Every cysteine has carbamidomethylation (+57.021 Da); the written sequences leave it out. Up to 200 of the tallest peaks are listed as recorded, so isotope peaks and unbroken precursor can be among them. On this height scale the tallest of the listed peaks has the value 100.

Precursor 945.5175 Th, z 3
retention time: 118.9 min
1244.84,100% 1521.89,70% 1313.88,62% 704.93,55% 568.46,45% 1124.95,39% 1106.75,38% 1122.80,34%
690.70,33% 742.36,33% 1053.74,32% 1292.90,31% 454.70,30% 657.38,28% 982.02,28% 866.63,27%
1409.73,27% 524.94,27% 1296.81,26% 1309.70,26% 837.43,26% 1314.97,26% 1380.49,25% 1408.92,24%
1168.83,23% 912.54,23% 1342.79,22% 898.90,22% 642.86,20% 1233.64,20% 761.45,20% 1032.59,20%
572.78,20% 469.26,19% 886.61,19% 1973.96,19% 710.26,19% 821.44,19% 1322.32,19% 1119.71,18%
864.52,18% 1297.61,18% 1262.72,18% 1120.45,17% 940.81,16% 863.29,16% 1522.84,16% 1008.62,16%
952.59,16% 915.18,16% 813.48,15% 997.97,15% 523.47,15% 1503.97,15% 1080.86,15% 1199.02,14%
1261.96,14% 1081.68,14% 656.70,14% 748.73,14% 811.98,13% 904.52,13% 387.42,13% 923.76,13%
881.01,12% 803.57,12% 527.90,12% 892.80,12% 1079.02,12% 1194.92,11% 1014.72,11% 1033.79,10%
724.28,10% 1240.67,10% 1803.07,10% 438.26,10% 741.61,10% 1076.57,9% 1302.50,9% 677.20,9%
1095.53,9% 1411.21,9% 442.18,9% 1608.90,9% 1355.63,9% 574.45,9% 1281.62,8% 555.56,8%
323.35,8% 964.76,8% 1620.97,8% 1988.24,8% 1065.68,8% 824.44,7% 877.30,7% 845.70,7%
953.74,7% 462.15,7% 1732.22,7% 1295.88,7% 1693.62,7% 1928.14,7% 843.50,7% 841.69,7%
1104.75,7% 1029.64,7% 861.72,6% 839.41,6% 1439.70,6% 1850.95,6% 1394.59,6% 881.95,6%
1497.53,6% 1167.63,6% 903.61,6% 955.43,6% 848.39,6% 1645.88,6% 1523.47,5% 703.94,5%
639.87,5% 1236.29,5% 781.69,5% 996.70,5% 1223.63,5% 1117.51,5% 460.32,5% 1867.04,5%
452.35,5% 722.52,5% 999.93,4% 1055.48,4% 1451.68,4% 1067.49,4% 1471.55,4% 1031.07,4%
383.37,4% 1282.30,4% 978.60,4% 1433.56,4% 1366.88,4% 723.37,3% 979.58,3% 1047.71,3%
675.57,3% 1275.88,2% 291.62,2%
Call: (fo)-LAQKVPTADLEDVLPLAEDITNILSK (fair) / LAQK(fo)VPTADLEDVLPLAEDITNILSK (speculative)
The fragments leave the site open.
Organism: Homo sapiens
Neutral mass: 2833.531 Da
Peak annotations for the first candidate:
ion	m/z
y4	460.32
y5	574.45
y6	675.57
y8	903.61
y9	1032.59
y12	1313.88
y15^2+	821.44
y18^2+	999.93
y25^3+	898.90
b4	469.26
b5	568.46
b8	837.43
b9	952.59
b10	1065.68
b12	1309.70
b13^2+	704.93
b14	1521.89
b14^2+	761.45
b16	1732.22
b16^2+	866.63
b17	1803.07
b20^2+	1080.86
b23^2+	1244.84
y8-17	886.61
y9-18	1014.72
y12-18	1295.88
y12-17	1296.81
b3-18	323.35
b10-18	1047.71
y6-18 or y12^2+	657.38
b13 or y13-18	1408.92
b9 13C	953.74
y9 13C	1033.79
y12 13C	1314.97
b14 13C	1522.84

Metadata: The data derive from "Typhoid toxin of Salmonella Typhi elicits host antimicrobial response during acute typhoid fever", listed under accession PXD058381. Sample: Homo sapiens. Experimental condition: material: blood plasma, immunodepleted of 14 abundant proteins. Protein cleavage by trypsin. The mass spectrometer used was LTQ Orbitrap Elite, with CID as the fragmentation method. MS2 resolution: low (0.5 m/z tolerance).